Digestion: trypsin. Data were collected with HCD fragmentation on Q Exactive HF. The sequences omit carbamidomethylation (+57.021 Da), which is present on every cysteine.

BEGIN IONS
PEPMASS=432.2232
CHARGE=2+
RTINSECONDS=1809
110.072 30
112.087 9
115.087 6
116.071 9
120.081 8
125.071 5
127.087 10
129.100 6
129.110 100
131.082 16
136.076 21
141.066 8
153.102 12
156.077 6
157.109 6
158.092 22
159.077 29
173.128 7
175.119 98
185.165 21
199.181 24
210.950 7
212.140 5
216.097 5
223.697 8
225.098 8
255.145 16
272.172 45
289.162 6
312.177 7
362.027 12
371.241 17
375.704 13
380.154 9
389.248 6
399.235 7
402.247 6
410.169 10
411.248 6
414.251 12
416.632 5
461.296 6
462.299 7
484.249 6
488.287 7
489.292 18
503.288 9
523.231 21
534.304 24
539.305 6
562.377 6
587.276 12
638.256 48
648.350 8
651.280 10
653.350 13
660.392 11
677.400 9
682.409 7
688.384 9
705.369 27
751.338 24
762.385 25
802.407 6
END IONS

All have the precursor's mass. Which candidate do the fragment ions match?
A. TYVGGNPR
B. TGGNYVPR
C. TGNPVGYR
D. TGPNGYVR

Answer: B
The number of matched b and y ions is 3 for A, 9 for B, 4 for C and 4 for D.

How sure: 99%
Marked peaks: Imm-R-NH3 (112.087); a2 (131.082); Imm-Y (136.076); b2-H2O (141.066); y1-H2O (157.109); y1-NH3 (158.092); b2 (159.077); y1 (175.119); b3 (216.097); y2-NH3 (255.145); y2 (272.172); y3 (371.241); y4 (534.304); y5 (648.350); y6 (705.369); y7 (762.385)